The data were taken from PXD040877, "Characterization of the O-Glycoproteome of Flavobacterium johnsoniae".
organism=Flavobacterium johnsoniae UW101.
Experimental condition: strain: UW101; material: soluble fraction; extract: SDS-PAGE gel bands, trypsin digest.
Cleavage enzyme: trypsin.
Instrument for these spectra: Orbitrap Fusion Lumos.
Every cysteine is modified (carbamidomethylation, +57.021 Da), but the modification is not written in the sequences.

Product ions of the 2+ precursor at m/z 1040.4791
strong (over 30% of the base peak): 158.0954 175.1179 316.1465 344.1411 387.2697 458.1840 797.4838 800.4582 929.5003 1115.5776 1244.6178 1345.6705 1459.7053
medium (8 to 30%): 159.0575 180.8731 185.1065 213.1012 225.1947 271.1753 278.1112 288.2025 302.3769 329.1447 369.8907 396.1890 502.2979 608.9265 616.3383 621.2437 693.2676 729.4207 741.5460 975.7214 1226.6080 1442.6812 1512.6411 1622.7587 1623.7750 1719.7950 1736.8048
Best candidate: [Delta:H(2)C(2)]-MWNYNTEWEALNDVLR
How sure: 80%
Also possible: none found
Peaks accounted for: 175.1179 [y_1+], 271.1753 [y_2-NH3+], 278.1112 [NY internal], 288.2025 [y_2+], 316.1465 [a_2+], 329.1447 [NDV internal], 344.1411 [b_2+], 387.2697 [y_3+], 458.1840 [b_3+], 502.2979 [y_4+], 616.3383 [y_5+], 621.2437 [b_4+], 729.4207 [y_6+], 800.4582 [y_7+], 929.5003 [y_8+], 1115.5776 [y_9+], 1226.6080 [y_10-H2O+], 1244.6178 [y_10+], 1345.6705 [y_11+], 1442.6812 [y_12-NH3+], 1459.7053 [y_12+], 1622.7587 [y_13+], 1623.7750 [y_13+ isotope], 1719.7950 [y_14-NH3+], 1736.8048 [y_14+]